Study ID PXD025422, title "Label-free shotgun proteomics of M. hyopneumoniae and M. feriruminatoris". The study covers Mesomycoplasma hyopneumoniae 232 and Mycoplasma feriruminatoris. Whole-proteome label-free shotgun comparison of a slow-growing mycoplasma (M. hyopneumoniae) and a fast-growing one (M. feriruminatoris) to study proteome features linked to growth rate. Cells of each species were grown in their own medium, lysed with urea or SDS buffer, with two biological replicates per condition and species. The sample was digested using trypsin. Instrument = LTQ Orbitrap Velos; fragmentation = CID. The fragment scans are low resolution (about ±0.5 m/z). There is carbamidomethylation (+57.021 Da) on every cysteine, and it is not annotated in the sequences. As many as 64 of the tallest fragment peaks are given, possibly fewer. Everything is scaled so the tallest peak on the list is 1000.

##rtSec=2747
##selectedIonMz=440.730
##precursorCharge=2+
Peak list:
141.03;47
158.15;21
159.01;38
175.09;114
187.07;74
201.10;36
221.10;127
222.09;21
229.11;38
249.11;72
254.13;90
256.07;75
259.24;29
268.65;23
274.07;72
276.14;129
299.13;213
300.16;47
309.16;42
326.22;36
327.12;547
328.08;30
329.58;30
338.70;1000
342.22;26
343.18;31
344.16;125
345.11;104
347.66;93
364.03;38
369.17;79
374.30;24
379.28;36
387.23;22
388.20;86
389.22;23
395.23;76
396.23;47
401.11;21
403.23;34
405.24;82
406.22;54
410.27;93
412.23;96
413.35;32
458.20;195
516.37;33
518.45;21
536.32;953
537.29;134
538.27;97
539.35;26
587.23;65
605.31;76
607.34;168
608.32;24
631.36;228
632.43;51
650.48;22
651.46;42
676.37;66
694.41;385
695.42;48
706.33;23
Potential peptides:
1. ADSALFTR - very strong, 99%
Modifications: none
Intensity explained: 64%
Bonds covered: 6 of 7
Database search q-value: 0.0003
From protein: ABC transporter ATP binding protein (mhp611, Q5ZZU6)
Protein's organism: Mesomycoplasma hyopneumoniae
Stretches of unproven order: A1-D2
Peak identities: a2 = 159.01 | y1 = 175.09 | b2 = 187.07 | b3-H2O = 256.07 | b3 = 274.07 | y2 = 276.14 | b4-H2O = 327.12 | y6-H2O++ = 338.70 | y6++ = 347.66 | y3-H2O or y7++ = 405.24 | b5 = 458.20 | y4 = 536.32 | y4 isotope = 537.29 | b6-H2O = 587.23 | b6 = 605.31 | y5 = 607.34 | y5 isotope = 608.32 | y6-H2O = 676.37 | y6 = 694.41 | y6 isotope = 695.42 | b7 = 706.33